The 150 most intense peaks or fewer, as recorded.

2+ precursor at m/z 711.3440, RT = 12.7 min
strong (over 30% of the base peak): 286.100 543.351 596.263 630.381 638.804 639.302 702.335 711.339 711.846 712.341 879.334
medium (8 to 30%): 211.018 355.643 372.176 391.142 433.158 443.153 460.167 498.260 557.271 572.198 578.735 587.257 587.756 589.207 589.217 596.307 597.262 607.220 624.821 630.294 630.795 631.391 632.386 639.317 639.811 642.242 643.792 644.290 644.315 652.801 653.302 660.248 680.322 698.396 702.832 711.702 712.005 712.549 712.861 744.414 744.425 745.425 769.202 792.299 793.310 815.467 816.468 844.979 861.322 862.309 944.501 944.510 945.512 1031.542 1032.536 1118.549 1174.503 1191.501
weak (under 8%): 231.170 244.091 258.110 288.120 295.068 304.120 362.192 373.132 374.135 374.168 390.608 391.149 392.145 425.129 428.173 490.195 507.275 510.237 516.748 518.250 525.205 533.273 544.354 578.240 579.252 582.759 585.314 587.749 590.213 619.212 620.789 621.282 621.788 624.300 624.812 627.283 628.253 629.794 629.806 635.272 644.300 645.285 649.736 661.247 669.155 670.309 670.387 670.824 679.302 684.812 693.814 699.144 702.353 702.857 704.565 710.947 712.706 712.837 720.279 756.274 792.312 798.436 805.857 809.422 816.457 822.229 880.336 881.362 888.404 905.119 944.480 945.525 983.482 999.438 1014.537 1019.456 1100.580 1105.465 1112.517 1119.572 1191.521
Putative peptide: SSESSEANSPKSIV (99%)
Mods: none | Calculated monoisotopic mass: 1420.6682 Da | Intensity explained: 49% | Bonds covered: 10 of 13 | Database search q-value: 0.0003 | Protein's organism: Mus musculus | Residues the ladder does not order: P10-S12
Marked peaks: 711.34 [precursor²⁺]; 543.35 [y5]; 712.34 [precursor²⁺+2i]; 711.85 [precursor²⁺+i]; 286.10 [b3-H2O]; 879.33 [b9]; 630.38 [y6]; 702.34 [precursor-H2O²⁺]; 596.26 [b12²⁺]; 652.80 [b13²⁺]; 1031.54 [y10]; 587.26 [b12-H2O²⁺]; 744.43 [y7]; 1118.55 [y11]; 653.30 [b13²⁺+i]; 792.30 [b8]; 587.76 [b12-H2O²⁺+i]; 460.17 [b5-H2O]; 1174.50 [b12-NH3]; 861.32 [b9-H2O]; 702.83 [precursor-H2O²⁺+i]; 944.50 [y9]; 433.16 [int. ESSE]; 607.22 [b6]; 660.25 [b7-H2O]; 945.51 [y9+i]; 644.29 [b13-NH3²⁺]; 745.43 [y7+i]; 815.47 [y8]; 862.31 [b9-NH3]; 643.79 [b13-H2O²⁺]; 589.21 [b6-H2O]; 880.34 [b9+i]; 661.25 [b7-H2O+i]; 544.35 [y5+i]; 624.30 [y12²⁺]; 373.13 [b4-H2O]; 712.84 [precursor²⁺+3i]; 288.12 [int. SEA]; 231.17 [y2]; 391.15 [b4]; 1100.58 [y11-H2O]; 1191.52 [b12]; 507.28 [y10-H2O²⁺]; 587.75 [b12-NH3²⁺]; 798.44 [y8-NH3]

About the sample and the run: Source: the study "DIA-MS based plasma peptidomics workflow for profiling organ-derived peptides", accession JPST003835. The sample originates from Mus musculus. Conditions of this sample: material: muscle; extract: endogenous peptide extract. No protease step here; the peptides were measured undigested. MS instrument: timsTOF HT.